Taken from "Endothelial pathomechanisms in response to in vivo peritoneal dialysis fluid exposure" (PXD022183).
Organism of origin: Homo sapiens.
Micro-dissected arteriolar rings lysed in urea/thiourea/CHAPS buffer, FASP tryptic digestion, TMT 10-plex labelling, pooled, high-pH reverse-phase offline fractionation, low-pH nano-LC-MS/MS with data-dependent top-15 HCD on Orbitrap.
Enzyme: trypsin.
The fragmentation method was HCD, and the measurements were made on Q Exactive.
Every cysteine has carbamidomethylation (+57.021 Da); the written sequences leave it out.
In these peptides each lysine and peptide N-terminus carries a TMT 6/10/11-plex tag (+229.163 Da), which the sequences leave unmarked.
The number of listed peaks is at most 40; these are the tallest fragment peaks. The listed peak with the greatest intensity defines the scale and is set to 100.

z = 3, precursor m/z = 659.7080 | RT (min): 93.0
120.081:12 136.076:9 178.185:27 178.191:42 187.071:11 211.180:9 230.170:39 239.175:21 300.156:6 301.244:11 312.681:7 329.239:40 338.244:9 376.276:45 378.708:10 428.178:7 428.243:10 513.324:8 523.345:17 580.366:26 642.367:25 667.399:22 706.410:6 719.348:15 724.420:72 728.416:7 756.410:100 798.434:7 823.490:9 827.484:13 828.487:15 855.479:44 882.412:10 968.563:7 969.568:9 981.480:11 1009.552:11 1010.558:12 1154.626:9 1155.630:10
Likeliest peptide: VPSENVLGEVGSGFK [99%]
Mods: only the fixed ones; Calculated monoisotopic mass: 1976.0984 Da; Mass error: +1.9 ppm; Share of listed intensity explained: 73%; Cleavages seen: 12 of 14; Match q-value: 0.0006; Species: Homo sapiens; Neutral mass: 1976.102 Da
Peak identities: 376.276 -> y1, 523.345 -> y2, 580.366 -> y3, 667.399 -> y4, 724.420 -> y5, 823.490 -> y6, 1009.552 -> y8, 329.239 -> b1, 513.324 -> b3, 642.367 -> b4, 756.410 -> b5, 855.479 -> b6, 968.563 -> b7, 1154.626 -> b9, 706.410 -> y5-H2O, 301.244 -> a1, 728.416 -> a5, 827.484 -> a6, 187.071 -> int(GE), 300.156 -> int(LGE), 428.178 -> int(PSEN), 120.081 -> immonium F, 230.170 -> tag ion, 1010.558 -> y8 13C, 1155.630 -> b9 13C